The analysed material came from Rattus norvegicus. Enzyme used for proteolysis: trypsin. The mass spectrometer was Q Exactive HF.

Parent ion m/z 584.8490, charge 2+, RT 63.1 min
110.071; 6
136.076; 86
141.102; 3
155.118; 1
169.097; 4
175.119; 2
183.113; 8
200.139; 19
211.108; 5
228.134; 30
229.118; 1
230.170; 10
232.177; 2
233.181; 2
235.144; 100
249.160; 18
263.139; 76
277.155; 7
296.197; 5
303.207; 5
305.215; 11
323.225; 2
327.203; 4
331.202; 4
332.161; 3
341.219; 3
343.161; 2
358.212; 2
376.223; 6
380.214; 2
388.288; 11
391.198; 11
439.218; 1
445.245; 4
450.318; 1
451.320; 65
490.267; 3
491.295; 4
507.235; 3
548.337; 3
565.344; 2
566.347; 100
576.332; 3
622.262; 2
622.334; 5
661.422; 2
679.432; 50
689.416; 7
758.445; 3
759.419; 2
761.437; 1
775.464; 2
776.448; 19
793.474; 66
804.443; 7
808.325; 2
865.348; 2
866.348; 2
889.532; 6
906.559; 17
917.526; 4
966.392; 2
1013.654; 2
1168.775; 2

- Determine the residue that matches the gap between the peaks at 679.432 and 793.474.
  For a gap of 114.042, the match is asparagine (N), with residue mass 114.043.

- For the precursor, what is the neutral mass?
  1167.683 Da, found by subtracting 1.00728 from the m/z and multiplying the difference by 2.

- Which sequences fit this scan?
  VYINLDK(tmtpro)
Reliability: very strong
Alternatives: none

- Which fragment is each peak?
  136.076 immonium Y | 200.139 internal-IN-CO | 228.134 internal-IN | 229.118 internal-LD | 235.144 a2 | 249.160 internal-YI-CO | 263.139 b2 | 277.155 internal-YI | 305.215 whole tag | 341.219 internal-INL | 343.161 internal-NLD | 358.212 b3-H2O | 376.223 b3 | 391.198 internal-YIN | 451.320 y1 | 490.267 b4 | 548.337 y2-H2O | 566.347 y2 | 576.332 prec-NH3++ | 661.422 y3-H2O | 679.432 y3 | 775.464 y4-H2O | 776.448 y4-NH3 | 793.474 y4 | 889.532 y5-NH3 | 906.559 y5

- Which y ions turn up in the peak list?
  y1, y2, y3, y4 and y5.